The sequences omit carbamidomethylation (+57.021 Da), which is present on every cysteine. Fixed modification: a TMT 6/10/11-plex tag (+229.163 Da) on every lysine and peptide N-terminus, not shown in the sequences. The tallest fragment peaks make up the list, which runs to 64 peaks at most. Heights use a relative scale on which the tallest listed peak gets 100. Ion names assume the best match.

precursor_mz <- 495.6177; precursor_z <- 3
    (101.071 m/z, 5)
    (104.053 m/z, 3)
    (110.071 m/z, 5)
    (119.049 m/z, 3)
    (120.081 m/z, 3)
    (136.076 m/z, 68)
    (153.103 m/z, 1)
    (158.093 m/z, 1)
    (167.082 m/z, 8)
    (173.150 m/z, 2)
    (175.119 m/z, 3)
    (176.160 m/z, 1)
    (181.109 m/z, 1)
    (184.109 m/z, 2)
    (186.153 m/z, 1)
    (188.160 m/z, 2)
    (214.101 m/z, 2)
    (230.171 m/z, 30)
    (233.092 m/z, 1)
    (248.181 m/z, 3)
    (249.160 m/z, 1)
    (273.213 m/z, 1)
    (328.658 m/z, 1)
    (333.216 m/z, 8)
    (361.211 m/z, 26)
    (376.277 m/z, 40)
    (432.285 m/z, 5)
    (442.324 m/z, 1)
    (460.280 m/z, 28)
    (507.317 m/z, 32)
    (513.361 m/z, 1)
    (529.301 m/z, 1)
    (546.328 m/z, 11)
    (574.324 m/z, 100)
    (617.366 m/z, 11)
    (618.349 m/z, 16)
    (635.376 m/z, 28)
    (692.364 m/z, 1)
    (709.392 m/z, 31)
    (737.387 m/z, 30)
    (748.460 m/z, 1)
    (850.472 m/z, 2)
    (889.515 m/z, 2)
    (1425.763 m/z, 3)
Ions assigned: 376.28 is y1 +K | 507.32 is y2 +M | 635.38 is y3 +Q | 748.46 is y4 +I | 361.21 is b1 +M | 460.28 is b2 +V | 574.32 is b3 +N | 737.39 is b4 +Y | 850.47 is b5 +I | 617.37 is y3-H2O | 618.35 is y3-NH3 | 333.22 is a1 | 432.29 is a2 | 546.33 is a3 | 709.39 is a4 | 101.07 is imm. Q | 104.05 is imm. M | 136.08 is imm. Y | 230.17 is tag ion
Best hit: MVNYIQMK 99%
Theoretical neutral mass: 1483.8297 Da; Precursor error: +1.1 ppm; Backbone bonds with an ion: 7 of 7; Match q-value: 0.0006; Protein's organism: Homo sapiens

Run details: Material from Homo sapiens was analysed. Experimental condition: strain: iPSC line with NKX2-1 GFP and SFTPC tdTomato reporters; material: iPSC-derived alveolar epithelial type 2 cells; genotype: doxycycline-inducible KRAS G12D in AAVS1; extract: whole proteome; tmt mix: doxycycline vs vehicle. Enzyme: trypsin. Mass spectrometer: Q Exactive HF-X. Fragment m/z values are singly charged equivalents where a charge could be assigned, and as recorded otherwise.